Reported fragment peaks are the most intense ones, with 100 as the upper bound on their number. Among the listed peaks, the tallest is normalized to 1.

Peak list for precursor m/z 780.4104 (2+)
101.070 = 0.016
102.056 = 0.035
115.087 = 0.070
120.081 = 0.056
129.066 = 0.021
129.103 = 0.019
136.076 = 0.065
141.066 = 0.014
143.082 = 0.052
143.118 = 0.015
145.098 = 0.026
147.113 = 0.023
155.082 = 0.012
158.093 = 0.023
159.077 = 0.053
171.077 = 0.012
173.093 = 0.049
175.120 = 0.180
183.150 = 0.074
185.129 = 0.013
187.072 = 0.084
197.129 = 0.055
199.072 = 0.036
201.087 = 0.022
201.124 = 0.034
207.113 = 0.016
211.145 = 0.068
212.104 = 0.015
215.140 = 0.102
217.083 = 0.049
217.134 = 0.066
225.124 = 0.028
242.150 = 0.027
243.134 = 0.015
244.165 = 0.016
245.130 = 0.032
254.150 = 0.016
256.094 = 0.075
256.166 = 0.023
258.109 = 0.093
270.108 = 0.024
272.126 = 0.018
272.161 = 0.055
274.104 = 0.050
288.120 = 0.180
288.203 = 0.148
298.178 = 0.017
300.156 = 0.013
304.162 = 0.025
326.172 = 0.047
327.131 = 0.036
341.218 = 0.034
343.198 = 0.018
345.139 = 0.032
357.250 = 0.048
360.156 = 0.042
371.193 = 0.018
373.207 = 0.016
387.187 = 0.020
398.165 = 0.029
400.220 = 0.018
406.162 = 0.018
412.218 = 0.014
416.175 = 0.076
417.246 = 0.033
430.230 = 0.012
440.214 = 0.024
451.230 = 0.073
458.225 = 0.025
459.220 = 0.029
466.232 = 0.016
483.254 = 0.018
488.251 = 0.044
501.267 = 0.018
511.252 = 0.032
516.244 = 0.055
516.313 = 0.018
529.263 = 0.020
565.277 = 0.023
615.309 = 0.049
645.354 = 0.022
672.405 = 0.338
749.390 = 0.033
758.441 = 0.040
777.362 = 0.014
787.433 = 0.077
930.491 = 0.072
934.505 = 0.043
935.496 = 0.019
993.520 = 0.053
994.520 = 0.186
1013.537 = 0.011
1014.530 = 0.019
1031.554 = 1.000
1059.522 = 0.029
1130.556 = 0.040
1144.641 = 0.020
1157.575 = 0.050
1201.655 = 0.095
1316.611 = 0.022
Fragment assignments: 175.12 y1+ +R; 304.16 y2+ +E; 417.25 y3+ +I; 516.31 y4+ +V; 672.41 y6+ +GV; 787.43 y7+ +D; 934.51 y8+ +F; 1031.55 y9+ +P; 1144.64 y10+ +L; 1201.66 y11+ +G; 143.08 b2+ +AA; 258.11 b3+ +D; 416.18 b5+ +TG; 529.26 b6+ +L; 158.09 y1-NH3+; 400.22 y3-NH3+; 1013.54 y9-H2O+; 1014.53 y9-NH3+; 398.17 b5-H2O+; 511.25 b6-H2O+; 115.09 a2+; 501.27 a6+; 141.07 int(TG-H2O); 159.08 int(TG); 183.15 int(LP-CO); 187.07 int(AD); 199.07 int(DT-H2O); 211.15 int(LP); 215.14 int(IE-CO); 217.08 int(DT); 217.13 int(PF-CO); 225.12 int(IE-H2O); 243.13 int(IE); 245.13 int(PF); 254.15 int(TGL-H2O); 256.09 int(DTG-H2O); 256.17 int(GVV); 270.11 int(ADT-H2O); 272.13 int(DGV); 272.16 int(TGL); 274.10 int(DTG); 288.12 int(ADT); 345.14 int(ADTG); 360.16 int(PFD); 371.19 int(DGVV); 387.19 int(DTGL); 516.24 int(PFDGV); 102.06 Imm-E; 120.08 Imm-F
Peptide call: AADTGLPFDGVVIER - near certain
PTMs: none
Chemical formula: C69H110N18O23
Precursor error: +4.6 ppm
Share of listed intensity explained: 67%
Bonds covered: 12 of 14
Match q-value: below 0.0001
Neutral mass: 1558.806 Da
Residues the ladder does not order: G10-V11

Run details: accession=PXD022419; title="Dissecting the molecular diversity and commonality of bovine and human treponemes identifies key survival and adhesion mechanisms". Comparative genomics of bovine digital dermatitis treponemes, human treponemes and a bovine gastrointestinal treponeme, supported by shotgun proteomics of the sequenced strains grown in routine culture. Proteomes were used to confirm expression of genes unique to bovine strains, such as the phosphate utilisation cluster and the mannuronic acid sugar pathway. Conditions of this sample: material: cell pellet. Proteolytic enzyme: trypsin. The measurements were made on Q Exactive.